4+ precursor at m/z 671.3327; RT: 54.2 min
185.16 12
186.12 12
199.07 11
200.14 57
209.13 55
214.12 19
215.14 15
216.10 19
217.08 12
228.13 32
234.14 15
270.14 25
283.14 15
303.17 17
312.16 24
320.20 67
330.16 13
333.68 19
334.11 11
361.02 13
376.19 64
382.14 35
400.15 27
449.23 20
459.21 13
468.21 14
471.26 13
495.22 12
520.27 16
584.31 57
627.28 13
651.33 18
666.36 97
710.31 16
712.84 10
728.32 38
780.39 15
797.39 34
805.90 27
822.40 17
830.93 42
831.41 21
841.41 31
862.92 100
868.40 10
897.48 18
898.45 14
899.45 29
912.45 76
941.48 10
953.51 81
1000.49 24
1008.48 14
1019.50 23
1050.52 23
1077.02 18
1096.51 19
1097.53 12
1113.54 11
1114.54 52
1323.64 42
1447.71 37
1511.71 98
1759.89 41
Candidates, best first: {"QSNSIDTLVNVSTHYKDM(+15.99)LASGASK": "99%"}
Modified residues: oxidation on M18
Molecular formula: C112H184N32O42S
Error: +1.9 ppm
Explained intensity: 40%
Cleavages seen: 13 of 24
Protein: Armadillo-like helical domain-containing protein (SMACR_08114, A0A8S8ZCU3)
Order not shown by the fragments: Q1-S2, N3-I5, T7-L8, H14-D17, M18-L19, S21-A23, S24-K25
Identified fragments:
199.07,b2-17
216.10,b2
234.14,y2
312.16,int(IDT-18)
330.16,int(IDT)
400.15,b4-17
449.23,y5
520.27,y6
627.28,b6-18
712.84,y13^2
728.32,b7-18
780.39,y8
797.39,y15-17^2
805.90,y15^2
841.41,b8-18
862.92,y16^2
912.45,y17^2
1019.50,y19^2
1077.02,y20^2
1323.64,y12
1447.71,y14-64
1511.71,y14
1759.89,y17-64

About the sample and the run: The analysed material came from Sordaria macrospora. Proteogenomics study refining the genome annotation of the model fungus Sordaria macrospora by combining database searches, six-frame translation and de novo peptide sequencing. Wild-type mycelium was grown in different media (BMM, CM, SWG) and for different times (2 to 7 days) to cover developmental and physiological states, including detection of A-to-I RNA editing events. Experimental condition: strain: R19027 (wild type); genotype: wild type; genome: PRJNA391581; material: mycelium; time: 7 days; medium: BMM liquid medium; method: trypsin digestion, pH 8. Protein cleavage by trypsin.